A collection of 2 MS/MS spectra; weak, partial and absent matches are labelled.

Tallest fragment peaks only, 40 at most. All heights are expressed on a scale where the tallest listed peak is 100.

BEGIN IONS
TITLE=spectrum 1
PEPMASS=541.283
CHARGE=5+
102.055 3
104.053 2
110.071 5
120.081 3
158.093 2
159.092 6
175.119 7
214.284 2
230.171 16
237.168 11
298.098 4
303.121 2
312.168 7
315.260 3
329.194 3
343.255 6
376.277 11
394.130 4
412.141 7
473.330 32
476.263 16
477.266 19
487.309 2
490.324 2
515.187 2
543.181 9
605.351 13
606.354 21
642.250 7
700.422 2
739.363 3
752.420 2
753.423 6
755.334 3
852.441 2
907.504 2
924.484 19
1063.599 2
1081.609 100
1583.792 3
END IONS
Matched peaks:
376.28 y1
473.33 y2
237.17 y2²⁺
298.10 b2
412.14 b3
543.18 b4
642.25 b5
755.33 b6
1583.79 b11
394.13 b3-H2O
515.19 a4
700.42 internal ENVK[TMT6plex]
102.06 immonium E
104.05 immonium M
110.07 immonium H
159.09 immonium W
230.17 whole tag
Matches: {"HC[Carbamidomethyl]NMVLENVK[TMT6plex]EMWTEVPK[TMT6plex]": "90%"}
Modified residues: carbamidomethylation on C2, a TMT 6/10/11-plex tag on K10 and a TMT 6/10/11-plex tag on K18
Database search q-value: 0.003

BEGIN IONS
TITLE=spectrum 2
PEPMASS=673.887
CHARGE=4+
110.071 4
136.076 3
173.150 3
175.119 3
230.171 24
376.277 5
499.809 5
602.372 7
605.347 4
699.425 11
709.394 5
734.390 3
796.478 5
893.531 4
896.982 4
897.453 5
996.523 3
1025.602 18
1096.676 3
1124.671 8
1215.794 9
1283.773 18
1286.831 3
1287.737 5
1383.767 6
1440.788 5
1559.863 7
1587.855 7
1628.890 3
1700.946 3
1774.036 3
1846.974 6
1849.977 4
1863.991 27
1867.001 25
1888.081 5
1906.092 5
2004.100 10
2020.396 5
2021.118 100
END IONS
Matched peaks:
376.28 y1
602.37 y3
699.43 y4
796.48 y5
893.53 y6
1383.77 b8
1440.79 b9
1587.86 b10
1700.95 b11
1559.86 a10
110.07 immonium H
230.17 whole tag
Matches: {"[TMT6plex]-LSEK[TMT6plex]HSQN[Deamidated]GFIVPPPPEK[TMT6plex]": "80%"}

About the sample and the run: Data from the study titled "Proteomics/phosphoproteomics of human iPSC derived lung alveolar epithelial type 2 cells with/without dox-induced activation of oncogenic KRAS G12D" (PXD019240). The sample derives from Homo sapiens. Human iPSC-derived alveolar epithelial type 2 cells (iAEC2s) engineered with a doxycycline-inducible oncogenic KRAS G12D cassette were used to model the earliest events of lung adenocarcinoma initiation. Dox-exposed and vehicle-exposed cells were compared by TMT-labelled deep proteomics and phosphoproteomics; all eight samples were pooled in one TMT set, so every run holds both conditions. Sample details: strain: iPSC line with NKX2-1 GFP and SFTPC tdTomato reporters; material: iPSC-derived alveolar epithelial type 2 cells; genotype: doxycycline-inducible KRAS G12D in AAVS1; extract: whole proteome; tmt mix: doxycycline vs vehicle. Digest: trypsin. For these measurements the instrument was Q Exactive HF-X. The peak lists were processed by MaxQuant, which moves fragments of known charge to their 1+ m/z.